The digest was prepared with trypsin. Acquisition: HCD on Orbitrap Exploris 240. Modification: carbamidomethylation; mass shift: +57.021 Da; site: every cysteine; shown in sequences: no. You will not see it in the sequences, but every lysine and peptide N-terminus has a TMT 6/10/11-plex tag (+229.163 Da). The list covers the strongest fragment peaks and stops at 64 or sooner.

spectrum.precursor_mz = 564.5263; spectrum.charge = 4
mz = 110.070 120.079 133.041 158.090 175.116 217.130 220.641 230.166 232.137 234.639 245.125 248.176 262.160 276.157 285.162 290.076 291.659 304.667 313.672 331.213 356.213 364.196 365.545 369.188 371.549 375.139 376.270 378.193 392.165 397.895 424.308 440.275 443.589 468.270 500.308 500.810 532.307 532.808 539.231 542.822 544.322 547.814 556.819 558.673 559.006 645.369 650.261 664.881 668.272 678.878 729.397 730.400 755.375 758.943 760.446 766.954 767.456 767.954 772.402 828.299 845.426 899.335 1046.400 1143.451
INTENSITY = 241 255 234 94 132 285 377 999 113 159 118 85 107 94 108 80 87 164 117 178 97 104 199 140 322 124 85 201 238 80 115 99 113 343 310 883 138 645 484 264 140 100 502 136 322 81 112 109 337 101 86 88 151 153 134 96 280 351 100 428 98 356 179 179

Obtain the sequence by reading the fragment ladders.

The precursor at m/z 564.5263 with charge 4+ has a neutral mass of 2254.076 Da.

y fragments, read from the C-terminus, starting with one water and one proton (19.018):
y1 175.116: +156.098 = R
y2 232.137: +57.021 = G
y3 392.165: +160.028 = C(+57.02)
y4 539.231: +147.066 = F
y5 668.272: +129.041 = E
y6 828.299: +160.027 = C(+57.02)
y7 899.335: +71.036 = A
y8 1046.400: +147.065 = F
y9 1143.451: +97.051 = P
The gap from the last y ion to the whole peptide (MH+) is 1111.63, which corresponds to a gap (residues unknown)

b series, reading in from the N-terminus, initial value a proton (1.007):
b1 331.213: +330.206 = T with the terminal +229.16
b2 468.270: +137.057 = H
b 755.375: +287.105 = a gap (residues unknown)

Joining the ladders at b 755.375 and y 1143.451: 357.26 = K(+229.16)

Combined: TH[287.105]KPFACEFCGR. These steps give only the mass of each gap.

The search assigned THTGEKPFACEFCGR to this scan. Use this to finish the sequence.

TGE accounts for the 287.105 gap (calc. 287.112).
The whole peptide comes to 2254.103 Da, against 2254.076 measured.

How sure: confident, 99%
Fragment ions:
| m/z | ion |
|---|---|
| 175.116 | y1 +R |
| 232.137 | y2 +G |
| 392.165 | y3 +C |
| 539.231 | y4 +F |
| 668.272 | y5 +E |
| 828.299 | y6 +C |
| 899.335 | y7 +A |
| 1046.400 | y8 +F |
| 1143.451 | y9 +P |
| 331.213 | b1 +T |
| 468.270 | b2 +H |
| 234.639 | b2 2+ |
| 285.162 | b3 2+ +T |
| 313.672 | b4 2+ +G |
| 755.375 | b5 +E |
| 378.193 | b5 2+ |
| 556.819 | b6 2+ +K |
| 371.549 | b6 3+ |
| 678.878 | b8 2+ +PF |
| 158.090 | y1-NH3 |
| 375.139 | y3-NH3 |
| 650.261 | y5-H2O |
| 276.157 | b3-H2O 2+ |
| 304.667 | b4-H2O 2+ |
| 369.188 | b5-H2O 2+ |
| 547.814 | b6-H2O 2+ |
| 440.275 | a2 |
| 217.130 | internal PF-CO |
| 245.125 | internal PF |
| 290.076 | internal CE |
| 544.322 | internal GEK |
| 645.369 | internal TGEK |
| 110.070 | H immonium |
| 120.079 | F immonium |
| 133.041 | C(cam) immonium |
| 230.166 | intact tag |